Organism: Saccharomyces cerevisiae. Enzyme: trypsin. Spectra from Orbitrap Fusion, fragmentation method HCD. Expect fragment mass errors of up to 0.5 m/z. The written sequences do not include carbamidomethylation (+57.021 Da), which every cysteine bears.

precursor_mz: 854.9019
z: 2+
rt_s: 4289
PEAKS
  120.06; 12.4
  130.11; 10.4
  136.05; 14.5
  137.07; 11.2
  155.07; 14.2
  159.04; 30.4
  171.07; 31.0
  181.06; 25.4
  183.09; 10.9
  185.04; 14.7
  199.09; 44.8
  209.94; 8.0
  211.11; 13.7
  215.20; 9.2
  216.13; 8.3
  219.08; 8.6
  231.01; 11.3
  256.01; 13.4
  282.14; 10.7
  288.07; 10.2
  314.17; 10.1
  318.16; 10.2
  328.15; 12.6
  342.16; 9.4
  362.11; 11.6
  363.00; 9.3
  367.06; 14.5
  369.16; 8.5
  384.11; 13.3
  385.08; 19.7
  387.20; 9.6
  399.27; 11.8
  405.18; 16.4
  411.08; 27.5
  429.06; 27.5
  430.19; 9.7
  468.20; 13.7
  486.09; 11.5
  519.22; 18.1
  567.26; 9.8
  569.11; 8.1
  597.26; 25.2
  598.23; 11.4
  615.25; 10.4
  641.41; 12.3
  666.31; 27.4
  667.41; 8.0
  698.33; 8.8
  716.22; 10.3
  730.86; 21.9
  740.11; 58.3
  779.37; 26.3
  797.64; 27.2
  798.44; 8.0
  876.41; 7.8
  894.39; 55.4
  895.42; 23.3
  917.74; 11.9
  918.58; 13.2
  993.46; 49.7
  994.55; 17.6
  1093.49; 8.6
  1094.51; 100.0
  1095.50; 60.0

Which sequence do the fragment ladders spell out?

The precursor sits at m/z 854.9019 with charge 2+, so the neutral mass is 1707.789 Da.

y ions: C-terminus first, starting mass water plus a proton (19.018):
y(n) 155.07: +136.05 = a gap (residues unknown)
y(n) 318.16: +163.09 = Y
y(n) 405.18: +87.02 = S
y(n) 519.22: +114.04 = N
y(n) 666.31: +147.09 = F
y(n) 779.37: +113.06 = L/I
y(n) 894.39: +115.02 = D
y(n) 993.46: +99.07 = V
y(n) 1094.51: +101.05 = T
Subtract the last y ion from the whole peptide (MH+): 614.29 = a gap (residues unknown)

b ions read from the N-terminal end; the starting point is a proton (1.007):
b2 231.01: +230.00 = a gap that may be D + D, or E + T, or M + V (this step gives no order)
b3 328.15: +97.14 = P
b4 429.06: +100.91 = T
b5 615.25: +186.19 = W
b6 716.22: +100.97 = T

These singly charged ions give only part of the sequence: [gap 230.00]PTWTVDLFNSY[gap 136.05]. Read L as L or I.

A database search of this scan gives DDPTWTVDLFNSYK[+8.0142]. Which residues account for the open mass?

DD accounts for the 230.00 gap (calc. 230.054).
K[+8.0142] accounts for the 136.05 gap (calc. 136.109).
Peptide mass: 1707.787 Da (calculated).

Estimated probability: 99%
Labelled peaks: 1094.51 y9; 1095.50 y9 iso1; 740.11 y12++; 894.39 y7; 993.46 y8; 159.04 imm(W); 411.08 b4-H2O; 429.06 b4; 666.31 y5; 779.37 y6; 597.26 b5-H2O; 895.42 y7 iso1; 519.22 y4; 994.55 y8 iso1; 405.18 y3; 136.05 imm(Y); 155.07 y1; 328.15 b3; 120.06 imm(F); 598.23 b5-H2O iso1; 231.01 b2; 615.25 b5; 716.22 b6; 318.16 y2; 430.19 b4 iso1; 387.20 y3-H2O; 698.33 b6-H2O; 667.41 y5 iso1; 876.41 y7-H2O